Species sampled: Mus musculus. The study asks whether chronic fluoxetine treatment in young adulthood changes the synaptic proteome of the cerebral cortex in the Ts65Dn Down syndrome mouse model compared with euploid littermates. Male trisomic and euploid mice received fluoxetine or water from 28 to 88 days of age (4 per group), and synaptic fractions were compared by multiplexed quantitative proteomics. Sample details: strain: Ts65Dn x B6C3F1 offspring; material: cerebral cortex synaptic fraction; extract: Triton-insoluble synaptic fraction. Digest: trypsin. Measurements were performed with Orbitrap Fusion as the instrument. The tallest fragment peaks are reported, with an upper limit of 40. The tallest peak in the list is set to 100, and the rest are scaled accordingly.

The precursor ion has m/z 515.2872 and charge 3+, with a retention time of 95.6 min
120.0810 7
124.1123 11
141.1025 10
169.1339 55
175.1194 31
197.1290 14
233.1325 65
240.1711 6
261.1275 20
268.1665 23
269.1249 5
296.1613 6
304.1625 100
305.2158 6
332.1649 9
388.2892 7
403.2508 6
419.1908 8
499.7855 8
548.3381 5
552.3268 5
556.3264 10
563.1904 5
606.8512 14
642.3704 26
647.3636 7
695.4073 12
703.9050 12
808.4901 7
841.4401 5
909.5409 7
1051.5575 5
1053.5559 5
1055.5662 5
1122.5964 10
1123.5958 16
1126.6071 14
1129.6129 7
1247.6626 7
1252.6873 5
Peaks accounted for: imm(F) at 120.0810, y1 at 175.1194, b2-CH4SO at 197.1290, a2 at 233.1325, b2 at 261.1275, b3-CH4SO at 268.1665, y2 at 304.1625, intact tag at 305.2158, b3 at 332.1649, y3 at 419.1908, y5++ at 499.7855, internal-K[TMTpro]D at 548.3381, y6++ at 556.3264, y7++ at 606.8512, y8++ at 642.3704, internal-FK[TMTpro]D at 695.4073, internal-LFK[TMTpro]D at 808.4901
Proposed sequence: M[Oxidation]LATLFK[TMTpro]DER
Estimated probability: 99%
PTMs: oxidation on M1 and a TMTpro tag on K7 | Molecular formula: C62[13C]7H115N15[15N]2O20S | Calculated monoisotopic mass: 1542.8401 Da | Mass error: -0.2 ppm | Matched intensity: 62% | Bond coverage: 7 of 9 | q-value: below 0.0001 | Species: Mus musculus | Order not fixed by the main ion series: M1-L2, F6-K7